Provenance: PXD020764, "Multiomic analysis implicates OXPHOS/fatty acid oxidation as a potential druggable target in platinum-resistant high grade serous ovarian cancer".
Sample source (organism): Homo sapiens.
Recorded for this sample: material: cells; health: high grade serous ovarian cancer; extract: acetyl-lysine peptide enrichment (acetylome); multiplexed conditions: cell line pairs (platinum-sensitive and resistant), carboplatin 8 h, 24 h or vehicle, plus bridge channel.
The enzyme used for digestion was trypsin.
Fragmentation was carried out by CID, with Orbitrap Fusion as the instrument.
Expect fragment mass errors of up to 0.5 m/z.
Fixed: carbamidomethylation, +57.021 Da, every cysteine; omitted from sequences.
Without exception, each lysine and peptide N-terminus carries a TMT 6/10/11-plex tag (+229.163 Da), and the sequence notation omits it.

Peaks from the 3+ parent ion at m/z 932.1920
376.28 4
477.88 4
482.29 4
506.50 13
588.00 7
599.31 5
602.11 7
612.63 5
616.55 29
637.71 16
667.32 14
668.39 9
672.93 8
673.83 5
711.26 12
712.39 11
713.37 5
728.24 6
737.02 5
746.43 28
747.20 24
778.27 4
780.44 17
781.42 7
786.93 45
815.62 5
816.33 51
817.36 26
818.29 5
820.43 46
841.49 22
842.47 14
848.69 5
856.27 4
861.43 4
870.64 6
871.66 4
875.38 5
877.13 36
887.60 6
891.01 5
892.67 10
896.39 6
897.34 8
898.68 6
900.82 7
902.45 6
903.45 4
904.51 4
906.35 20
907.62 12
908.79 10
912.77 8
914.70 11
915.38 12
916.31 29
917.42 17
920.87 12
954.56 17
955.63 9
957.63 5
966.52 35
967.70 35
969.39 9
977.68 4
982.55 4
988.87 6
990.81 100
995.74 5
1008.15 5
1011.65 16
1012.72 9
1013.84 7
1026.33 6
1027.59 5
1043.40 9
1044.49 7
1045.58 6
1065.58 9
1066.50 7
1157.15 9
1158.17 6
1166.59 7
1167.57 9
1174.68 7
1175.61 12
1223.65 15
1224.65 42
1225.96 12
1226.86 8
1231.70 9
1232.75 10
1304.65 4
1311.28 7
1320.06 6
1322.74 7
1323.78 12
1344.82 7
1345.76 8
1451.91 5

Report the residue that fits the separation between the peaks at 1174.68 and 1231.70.
Gap of 57.02 observed, consistent with residue mass 57.02 for glycine (G).

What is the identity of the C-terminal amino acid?
It is arginine (R).

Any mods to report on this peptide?
Modifications to report: none.

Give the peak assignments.
482.29 is y(4), 667.32 is y(6) +NA, 780.44 is y(7) +I, 966.52 is y(8) +W, 1065.58 is y(9) +V, 1166.59 is y(10) +T, 1223.65 is y(11) +G, 1322.74 is y(12) +V, 892.67 is y(16)(2+), 920.87 is y(17)(2+) +G, 977.68 is y(18)(2+) +L, 599.31 is b(4), 841.49 is b(6) +LE, 954.56 is b(7) +L, 1011.65 is b(8) +G, 1174.68 is b(9) +Y, 1231.70 is b(10) +G, 1344.82 is b(11) +L, 737.02 is b(12)(2+) +Q, 786.93 is b(13)(2+) +V, 915.38 is b(16)(2+) +GTV, 1008.15 is b(17)(2+) +W, 1157.15 is b(20)(2+) +INA, 1225.96 is b(21)(2+) +H, 781.42 is y(7) iso1, 842.47 is b(6) iso1, 955.63 is b(7) iso1, 1012.72 is b(8) iso1, 1066.50 is y(9) iso1

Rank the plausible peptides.
LGQALELGYGLQVGTVWINAHGLR - 0.99

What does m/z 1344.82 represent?
Ion b(11) is the peak at m/z 1344.82: the first 11 residues (LGQALELGYGL), charge 1+.

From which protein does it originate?
Aldehyde dehydrogenase family 16 member A1 (ALDH16A1, Q8IZ83), residues 435 to 458.